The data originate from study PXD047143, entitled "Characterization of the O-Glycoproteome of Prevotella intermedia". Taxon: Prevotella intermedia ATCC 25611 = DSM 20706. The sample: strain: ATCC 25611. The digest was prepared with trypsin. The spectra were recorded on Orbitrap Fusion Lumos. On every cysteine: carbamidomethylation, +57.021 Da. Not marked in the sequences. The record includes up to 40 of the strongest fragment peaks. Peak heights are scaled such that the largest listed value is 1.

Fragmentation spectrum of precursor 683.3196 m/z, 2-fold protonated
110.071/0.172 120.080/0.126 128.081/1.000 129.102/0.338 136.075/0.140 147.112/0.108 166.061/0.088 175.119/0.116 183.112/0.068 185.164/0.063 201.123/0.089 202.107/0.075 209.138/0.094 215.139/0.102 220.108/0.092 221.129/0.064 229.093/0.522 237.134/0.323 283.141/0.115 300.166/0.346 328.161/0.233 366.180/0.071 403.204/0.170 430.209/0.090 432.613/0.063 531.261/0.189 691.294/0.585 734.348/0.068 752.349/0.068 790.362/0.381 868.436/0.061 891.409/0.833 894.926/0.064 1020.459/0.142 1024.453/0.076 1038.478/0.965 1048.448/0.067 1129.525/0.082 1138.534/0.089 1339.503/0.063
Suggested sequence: GGNVFTVCGAGGNR (confidence 99%)
Modified residues: only the fixed ones
Molecular formula: C55H88N20O19S
Calculated monoisotopic mass: 1364.6255 Da
Cleavages seen: 9 of 13
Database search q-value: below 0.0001
Protein match: UDP-N-acetylmuramoyl-L-alanyl-D-glutamate--2,6-diaminopimelate ligase (murE, A0A2M8MBC5)
Protein's organism: Prevotella intermedia
Measured neutral mass: 1364.625 Da
Order taken from the database: G1-N3, G9-A10, G12-N13
Marked peaks: 1038.478: y(10) | 891.409: y(9) | 691.294: y(7) | 229.093: b(3) | 790.362: y(8) | 300.166: a(4) | 328.161: b(4) | 531.261: y(6) | 403.204: y(4) | 1020.459: b(11) | 120.080: F immonium | 175.119: y(1) | 201.123: TV internal | 183.112: TV-H2O internal